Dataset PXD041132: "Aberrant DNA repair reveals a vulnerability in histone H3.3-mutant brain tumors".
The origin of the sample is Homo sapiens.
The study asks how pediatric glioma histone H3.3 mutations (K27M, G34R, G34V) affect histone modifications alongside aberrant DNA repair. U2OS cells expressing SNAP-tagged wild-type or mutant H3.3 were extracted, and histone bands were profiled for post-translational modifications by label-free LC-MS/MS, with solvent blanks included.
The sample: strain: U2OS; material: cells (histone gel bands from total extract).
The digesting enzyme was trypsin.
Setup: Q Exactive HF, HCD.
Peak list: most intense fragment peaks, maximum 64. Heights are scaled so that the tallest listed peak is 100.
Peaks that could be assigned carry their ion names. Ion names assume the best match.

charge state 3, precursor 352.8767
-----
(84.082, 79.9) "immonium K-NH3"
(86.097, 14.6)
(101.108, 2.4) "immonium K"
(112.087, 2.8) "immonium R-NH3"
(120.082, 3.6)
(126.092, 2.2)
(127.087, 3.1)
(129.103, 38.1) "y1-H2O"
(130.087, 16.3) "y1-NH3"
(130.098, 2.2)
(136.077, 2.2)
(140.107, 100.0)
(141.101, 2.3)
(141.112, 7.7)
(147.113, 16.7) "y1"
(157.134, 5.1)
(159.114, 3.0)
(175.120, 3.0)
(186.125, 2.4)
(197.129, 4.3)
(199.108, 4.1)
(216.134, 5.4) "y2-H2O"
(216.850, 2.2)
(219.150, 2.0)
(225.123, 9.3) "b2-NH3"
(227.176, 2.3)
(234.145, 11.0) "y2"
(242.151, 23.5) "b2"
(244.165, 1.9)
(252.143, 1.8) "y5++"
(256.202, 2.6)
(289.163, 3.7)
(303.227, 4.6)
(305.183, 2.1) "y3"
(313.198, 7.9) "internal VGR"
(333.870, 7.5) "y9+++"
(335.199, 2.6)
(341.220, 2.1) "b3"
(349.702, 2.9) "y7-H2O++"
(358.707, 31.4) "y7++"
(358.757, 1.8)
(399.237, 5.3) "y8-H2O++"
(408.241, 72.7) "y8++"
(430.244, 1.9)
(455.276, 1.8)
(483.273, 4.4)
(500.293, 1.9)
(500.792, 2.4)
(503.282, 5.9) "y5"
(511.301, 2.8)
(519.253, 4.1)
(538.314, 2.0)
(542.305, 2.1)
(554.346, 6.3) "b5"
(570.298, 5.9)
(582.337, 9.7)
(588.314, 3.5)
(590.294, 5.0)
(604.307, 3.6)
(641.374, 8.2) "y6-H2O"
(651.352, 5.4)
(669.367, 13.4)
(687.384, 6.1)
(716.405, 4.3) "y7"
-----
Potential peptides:
1. GK[Propionyl]VGRPTASK [fairly high, 90%]
Mods: propionylation on K2; Backbone bonds with an ion: 7 of 9; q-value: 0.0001; Source protein: Nuclear ubiquitous casein and cyclin-dependent kinase substrate 1 (NUCKS1, Q9H1E3)